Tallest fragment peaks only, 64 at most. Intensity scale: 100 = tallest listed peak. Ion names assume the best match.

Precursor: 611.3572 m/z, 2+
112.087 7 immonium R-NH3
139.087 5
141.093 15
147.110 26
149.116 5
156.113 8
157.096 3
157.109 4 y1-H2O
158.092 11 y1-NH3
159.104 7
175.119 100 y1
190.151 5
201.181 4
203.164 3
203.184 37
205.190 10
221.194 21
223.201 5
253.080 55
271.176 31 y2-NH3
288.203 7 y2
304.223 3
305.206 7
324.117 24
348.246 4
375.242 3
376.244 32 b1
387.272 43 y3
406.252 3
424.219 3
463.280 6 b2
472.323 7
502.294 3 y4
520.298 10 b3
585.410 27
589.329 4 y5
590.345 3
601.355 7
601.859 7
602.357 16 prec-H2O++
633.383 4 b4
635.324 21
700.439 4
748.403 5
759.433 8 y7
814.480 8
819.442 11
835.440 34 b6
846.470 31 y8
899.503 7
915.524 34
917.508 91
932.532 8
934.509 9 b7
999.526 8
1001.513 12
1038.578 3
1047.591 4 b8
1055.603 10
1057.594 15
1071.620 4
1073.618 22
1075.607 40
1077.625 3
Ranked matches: {"(+304.21)-ASGISDVLR": 0.99}
Modified residues: an iTRAQ 8-plex tag on the N-terminus
Formula: C45[13C]7H92N15[15N]O17
Monoisotopic mass: 1220.7032 Da
Mass error: -2.7 ppm
Explained intensity: 37%
Backbone bonds with an ion: 8 of 8
Measured neutral mass: 1220.700 Da
Order not fixed by the main ion series: none

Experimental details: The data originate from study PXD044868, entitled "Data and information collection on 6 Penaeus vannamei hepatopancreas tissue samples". The specimen is from Penaeus vannamei. The sample: material: hepatopancreas; treatment: white spot syndrome virus infection; time: 12 h post infection. Protease used: trypsin. The peptides were measured on Q Exactive HF.